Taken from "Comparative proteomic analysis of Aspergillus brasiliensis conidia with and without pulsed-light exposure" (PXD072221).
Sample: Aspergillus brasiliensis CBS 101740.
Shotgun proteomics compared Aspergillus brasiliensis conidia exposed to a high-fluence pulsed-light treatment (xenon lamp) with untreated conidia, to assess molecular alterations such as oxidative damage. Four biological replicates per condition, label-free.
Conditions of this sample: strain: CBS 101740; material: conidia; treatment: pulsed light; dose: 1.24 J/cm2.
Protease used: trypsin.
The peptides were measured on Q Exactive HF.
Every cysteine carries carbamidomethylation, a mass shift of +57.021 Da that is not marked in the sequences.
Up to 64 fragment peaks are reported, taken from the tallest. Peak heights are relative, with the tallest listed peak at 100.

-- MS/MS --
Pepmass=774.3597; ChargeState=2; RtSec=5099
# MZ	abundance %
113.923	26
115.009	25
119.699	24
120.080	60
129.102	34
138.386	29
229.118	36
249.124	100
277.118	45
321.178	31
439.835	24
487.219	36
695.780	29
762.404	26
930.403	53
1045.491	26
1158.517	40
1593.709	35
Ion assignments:
m/z 321.178: y3
m/z 930.403: y8
m/z 1158.517: y10
m/z 277.118: b2
m/z 129.102: y1-H2O
m/z 487.219: b4-H2O
m/z 249.124: a2
m/z 229.118: internal-ID
m/z 120.080: immonium F
Shortlist:
1) EFIDLEAMFMSSK (confidence 90%)
Mods: none | Calculated monoisotopic mass: 1546.7048 Da | Share of listed intensity explained: 64% | Cleavages seen: 4 of 12 | Species: Aspergillus brasiliensis